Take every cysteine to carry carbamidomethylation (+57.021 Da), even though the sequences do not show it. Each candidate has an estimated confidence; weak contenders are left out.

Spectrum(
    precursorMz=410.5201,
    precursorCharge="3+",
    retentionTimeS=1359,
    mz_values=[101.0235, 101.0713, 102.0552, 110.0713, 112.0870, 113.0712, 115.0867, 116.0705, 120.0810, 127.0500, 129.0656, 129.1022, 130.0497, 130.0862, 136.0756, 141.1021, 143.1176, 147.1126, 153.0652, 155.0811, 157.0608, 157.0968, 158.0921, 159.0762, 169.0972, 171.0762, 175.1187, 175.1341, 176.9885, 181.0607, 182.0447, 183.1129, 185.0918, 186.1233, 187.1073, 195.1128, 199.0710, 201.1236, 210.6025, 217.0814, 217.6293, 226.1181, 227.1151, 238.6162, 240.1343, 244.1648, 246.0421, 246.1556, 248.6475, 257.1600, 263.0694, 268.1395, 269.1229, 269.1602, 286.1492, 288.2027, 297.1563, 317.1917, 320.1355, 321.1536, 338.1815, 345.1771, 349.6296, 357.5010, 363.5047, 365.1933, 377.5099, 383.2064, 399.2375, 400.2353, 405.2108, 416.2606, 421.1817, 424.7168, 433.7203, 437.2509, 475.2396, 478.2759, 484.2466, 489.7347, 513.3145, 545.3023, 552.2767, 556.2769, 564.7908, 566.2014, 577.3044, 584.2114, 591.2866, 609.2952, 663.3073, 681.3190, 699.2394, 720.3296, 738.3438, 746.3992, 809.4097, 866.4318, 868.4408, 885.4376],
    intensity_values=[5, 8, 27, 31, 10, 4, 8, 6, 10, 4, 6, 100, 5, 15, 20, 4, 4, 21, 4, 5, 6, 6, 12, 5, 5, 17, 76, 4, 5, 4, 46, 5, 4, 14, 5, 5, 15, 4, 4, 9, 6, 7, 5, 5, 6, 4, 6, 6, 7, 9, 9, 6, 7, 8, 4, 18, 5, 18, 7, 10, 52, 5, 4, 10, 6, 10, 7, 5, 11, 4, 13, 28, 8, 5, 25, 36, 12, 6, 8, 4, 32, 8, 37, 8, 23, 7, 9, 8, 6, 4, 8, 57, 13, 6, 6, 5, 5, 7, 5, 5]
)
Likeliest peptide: DM(ox)TGKEDVYR, probability 99%
Modified residues: oxidation on M2; Precursor mass error: -0.8 ppm; Bond coverage: 8 of 9; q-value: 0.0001; From protein: Coatomer subunit gamma-2 (COPG2, Q9UBF2); Location: 112-121; Precursor neutral mass: 1228.538 Da
Explained peaks: 102.06 (Imm-E), 112.09 (Imm-R-NH3), 136.08 (Imm-Y), 158.09 (y1-NH3), 175.12 (y1), 199.07 (b2-CH4SO), 263.07 (b2), 321.15 (y2-NH3), 338.18 (y2), 405.21 (y6^2), 424.72 (y7-H2O^2), 433.72 (y7^2), 437.25 (y3), 475.24 (y8-H2O^2), 484.25 (y8^2), 552.28 (y4), 663.31 (y5-H2O), 681.32 (y5), 809.41 (y6), 866.43 (y7)

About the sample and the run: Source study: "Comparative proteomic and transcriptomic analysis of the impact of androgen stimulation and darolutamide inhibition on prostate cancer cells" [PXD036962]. In terms of species, the sample is from Homo sapiens. Protease used: trypsin. The mass spectrometer used was Q Exactive Plus, with HCD as the fragmentation method.